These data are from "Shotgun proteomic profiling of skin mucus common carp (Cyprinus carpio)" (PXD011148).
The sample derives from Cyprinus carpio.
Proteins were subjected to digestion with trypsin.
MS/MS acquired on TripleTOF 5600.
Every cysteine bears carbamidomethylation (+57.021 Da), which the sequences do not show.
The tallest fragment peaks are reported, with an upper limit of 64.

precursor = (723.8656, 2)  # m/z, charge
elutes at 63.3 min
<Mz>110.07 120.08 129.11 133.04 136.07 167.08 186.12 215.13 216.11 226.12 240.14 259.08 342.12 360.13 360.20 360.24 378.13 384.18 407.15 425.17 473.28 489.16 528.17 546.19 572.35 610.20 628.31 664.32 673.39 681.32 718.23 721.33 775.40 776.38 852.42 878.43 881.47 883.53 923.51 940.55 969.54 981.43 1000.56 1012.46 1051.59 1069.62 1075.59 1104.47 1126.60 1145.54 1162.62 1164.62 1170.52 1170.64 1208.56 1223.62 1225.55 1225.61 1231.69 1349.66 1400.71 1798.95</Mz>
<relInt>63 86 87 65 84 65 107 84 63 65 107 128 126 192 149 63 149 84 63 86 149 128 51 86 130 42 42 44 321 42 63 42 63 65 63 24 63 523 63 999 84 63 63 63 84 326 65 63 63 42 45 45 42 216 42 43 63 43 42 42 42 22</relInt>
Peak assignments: y9 (940.55) | y8 (883.53) | y10 (1069.62) | y6 (673.39) | y11 (1170.64) | b3-H2O (360.13) | y3 (360.20) | b3 (378.13) | y4 (473.28) | y5 (572.35) | b2-H2O (259.08) | b4-H2O (489.16) | b5-H2O (546.19) | y10-H2O (1051.59) | y9-NH3 (923.51)
Proposed sequence: [Acetyl]-SM[Oxidation]TEGPLTVLGQR, 99%
Formula: C60H103N17O22S
Precursor mass error: -1.2 ppm
Measured neutral mass: 1445.717 Da
Order taken from the database: S1-M2, P6-L7, G11-R13